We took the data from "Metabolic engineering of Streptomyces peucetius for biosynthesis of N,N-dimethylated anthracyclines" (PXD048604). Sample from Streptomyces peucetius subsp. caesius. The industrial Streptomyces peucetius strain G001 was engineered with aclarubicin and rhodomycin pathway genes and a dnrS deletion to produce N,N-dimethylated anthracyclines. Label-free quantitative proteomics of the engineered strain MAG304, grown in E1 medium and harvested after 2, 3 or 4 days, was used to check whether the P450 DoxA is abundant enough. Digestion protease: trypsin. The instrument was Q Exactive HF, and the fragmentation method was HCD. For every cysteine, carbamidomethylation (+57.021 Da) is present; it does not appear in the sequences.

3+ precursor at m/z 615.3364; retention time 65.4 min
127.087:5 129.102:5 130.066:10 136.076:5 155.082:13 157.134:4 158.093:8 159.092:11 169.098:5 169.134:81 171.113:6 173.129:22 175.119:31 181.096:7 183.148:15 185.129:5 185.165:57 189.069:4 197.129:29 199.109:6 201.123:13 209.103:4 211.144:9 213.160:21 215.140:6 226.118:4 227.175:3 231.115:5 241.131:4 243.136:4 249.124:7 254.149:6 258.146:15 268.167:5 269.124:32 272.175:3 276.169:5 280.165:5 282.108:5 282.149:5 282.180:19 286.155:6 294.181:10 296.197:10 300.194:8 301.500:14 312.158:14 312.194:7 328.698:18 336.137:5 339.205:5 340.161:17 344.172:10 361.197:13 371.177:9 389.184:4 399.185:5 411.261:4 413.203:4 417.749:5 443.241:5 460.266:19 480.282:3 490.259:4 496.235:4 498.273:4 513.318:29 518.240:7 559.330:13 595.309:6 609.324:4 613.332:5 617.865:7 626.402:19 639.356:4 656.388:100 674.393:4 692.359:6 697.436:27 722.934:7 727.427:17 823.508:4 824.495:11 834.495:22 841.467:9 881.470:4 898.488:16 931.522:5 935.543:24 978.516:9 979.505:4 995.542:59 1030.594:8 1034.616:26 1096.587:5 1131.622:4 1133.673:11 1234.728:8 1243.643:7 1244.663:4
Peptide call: VISIGMFTPGNAPVVWR (confidence 99%)
Theoretical neutral mass: 1842.9815 Da; Precursor mass error: +3.2 ppm; Intensity explained: 47%; Cleavages seen: 13 of 16; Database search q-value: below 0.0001; Protein: Iron-sulfur cluster carrier protein (OGH68_24060, A0ABY6IE63); Taxon: Streptomyces peucetius; Precursor neutral mass: 1842.987 Da; Stretches of unproven order: V1-I2, I4-M6
Ion assignments: 175.119 [y1]; 361.197 [y2]; 460.266 [y3]; 559.330 [y4]; 656.388 [y5]; 328.698 [y5++]; 727.427 [y6]; 841.467 [y7]; 898.488 [y8]; 995.542 [y9]; 498.273 [y9++]; 1096.587 [y10]; 1243.643 [y11]; 213.160 [b2]; 300.194 [b3]; 158.093 [y1-NH3]; 344.172 [y2-NH3]; 443.241 [y3-NH3]; 639.356 [y5-NH3]; 881.470 [y8-NH3]; 978.516 [y9-NH3]; 613.332 [y11-H2O++]; 282.180 [b3-H2O]; 185.165 [a2]; 609.324 [prec-H2O+++]; 258.146 [int. SIG]; 268.167 [int. APV]; 269.124 [int. PGN]; 296.197 [int. PVV]; 336.137 [int. GMF]; 340.161 [int. PGNA]; 389.184 [int. SIGM]; 159.092 [Imm-W]